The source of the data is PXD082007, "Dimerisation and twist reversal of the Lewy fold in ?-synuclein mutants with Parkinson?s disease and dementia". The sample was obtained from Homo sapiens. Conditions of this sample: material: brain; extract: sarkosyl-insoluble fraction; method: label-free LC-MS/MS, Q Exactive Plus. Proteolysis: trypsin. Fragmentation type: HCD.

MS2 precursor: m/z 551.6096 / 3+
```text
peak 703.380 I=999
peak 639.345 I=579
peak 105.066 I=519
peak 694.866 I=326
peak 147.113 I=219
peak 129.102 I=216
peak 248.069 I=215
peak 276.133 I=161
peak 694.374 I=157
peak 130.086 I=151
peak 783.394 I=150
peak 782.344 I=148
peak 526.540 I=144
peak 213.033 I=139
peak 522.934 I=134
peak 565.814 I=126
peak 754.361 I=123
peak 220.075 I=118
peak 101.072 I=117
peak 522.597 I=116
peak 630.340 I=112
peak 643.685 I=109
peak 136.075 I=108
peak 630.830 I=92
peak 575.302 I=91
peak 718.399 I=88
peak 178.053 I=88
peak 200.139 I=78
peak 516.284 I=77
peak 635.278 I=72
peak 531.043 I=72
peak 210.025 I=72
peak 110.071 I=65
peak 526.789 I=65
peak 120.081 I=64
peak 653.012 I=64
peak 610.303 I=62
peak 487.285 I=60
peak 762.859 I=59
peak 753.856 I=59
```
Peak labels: 147.113 is y1; 516.284 is y9++; 565.814 is y10++; 639.345 is y11++; 703.380 is y12++; 783.394 is y13++; 522.597 is y13+++; 248.069 is b2; 610.303 is b10++; 753.856 is b13++; 129.102 is y1-H2O; 130.086 is y1-NH3; 630.340 is y11-H2O++; 630.830 is y11-NH3++; 694.374 is y12-H2O++; 694.866 is y12-NH3++; 220.075 is a2; 276.133 is int. QF; 101.072 is imm Q; 120.081 is imm F; 522.934 is y13+++ isotope
Potential peptides:
- SC(cam)QFVAVRRDTGEK	very high
Modified residues: carbamidomethylation on C2
Chemical formula: C68H113N23O23S
Calculated mass: 1651.8100 Da
Share of listed intensity explained: 66%
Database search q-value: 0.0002
Protein: Bifunctional glutamate/proline--tRNA ligase (EPRS1, P07814)
Protein's organism: Homo sapiens
Precursor neutral mass: 1651.807 Da
Order not fixed by the main ion series: A6-D10, T11-E13